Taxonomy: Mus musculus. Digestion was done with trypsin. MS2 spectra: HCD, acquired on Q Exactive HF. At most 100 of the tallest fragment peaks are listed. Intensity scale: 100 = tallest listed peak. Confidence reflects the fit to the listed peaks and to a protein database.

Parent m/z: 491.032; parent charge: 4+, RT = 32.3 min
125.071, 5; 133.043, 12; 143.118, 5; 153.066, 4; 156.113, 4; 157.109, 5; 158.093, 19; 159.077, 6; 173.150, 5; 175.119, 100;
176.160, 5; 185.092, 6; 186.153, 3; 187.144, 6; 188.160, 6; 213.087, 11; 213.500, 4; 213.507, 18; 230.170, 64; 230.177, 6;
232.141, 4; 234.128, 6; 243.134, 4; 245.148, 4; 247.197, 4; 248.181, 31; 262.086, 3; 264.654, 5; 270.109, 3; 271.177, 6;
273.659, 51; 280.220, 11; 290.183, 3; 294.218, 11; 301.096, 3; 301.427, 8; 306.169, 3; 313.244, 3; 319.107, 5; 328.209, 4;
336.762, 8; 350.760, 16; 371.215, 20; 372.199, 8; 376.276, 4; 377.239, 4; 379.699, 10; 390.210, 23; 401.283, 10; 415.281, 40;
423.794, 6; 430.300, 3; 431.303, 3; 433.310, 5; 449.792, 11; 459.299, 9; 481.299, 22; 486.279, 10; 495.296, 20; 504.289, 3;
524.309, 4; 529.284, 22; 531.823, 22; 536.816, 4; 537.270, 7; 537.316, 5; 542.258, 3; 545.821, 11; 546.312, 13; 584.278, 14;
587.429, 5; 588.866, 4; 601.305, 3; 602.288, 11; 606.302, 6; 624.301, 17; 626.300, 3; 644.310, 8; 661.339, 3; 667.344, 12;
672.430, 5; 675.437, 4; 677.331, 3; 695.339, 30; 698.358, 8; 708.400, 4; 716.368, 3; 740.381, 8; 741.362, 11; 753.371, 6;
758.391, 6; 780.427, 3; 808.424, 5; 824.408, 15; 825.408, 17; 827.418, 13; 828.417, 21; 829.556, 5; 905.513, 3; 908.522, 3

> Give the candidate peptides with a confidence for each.
  (tmt)-K(tmt)LEC(cam)TLPDGTGRR, probability 99%

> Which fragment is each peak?
175.119 → y1 +R
245.148 → y4(2+) +TGR
546.312 → y5 +G
273.659 → y5(2+)
661.339 → y6 +D
758.391 → y7 +P
379.699 → y7(2+)
587.429 → b1 +(tmt)-K(tmt)
294.218 → b1(2+)
350.760 → b2(2+) +L
829.556 → b3 +E
415.281 → b3(2+)
495.296 → b4(2+) +C(cam)
545.821 → b5(2+) +T
708.400 → b8(2+) +LPD
157.109 → y1-H2O
158.093 → y1-NH3
371.215 → y3-NH3
529.284 → y5-NH3
264.654 → y5-H2O(2+)
644.310 → y6-NH3
740.381 → y7-H2O
741.362 → y7-NH3
536.816 → b5-H2O(2+)
270.109 → int PDG
372.199 → int GTGR
584.278 → int PDGTGR
133.043 → Imm-C(cam)
230.170 → intact tag

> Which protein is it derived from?
Nidogen-2 (Nid2, O88322), residues 1325 to 1337 (not unique: other genes encoding it, 1).

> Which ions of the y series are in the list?
y1, y4, y5, y6 and y7.

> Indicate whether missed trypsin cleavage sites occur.
Missed cleavages: 2; C-terminal to K1 and R12.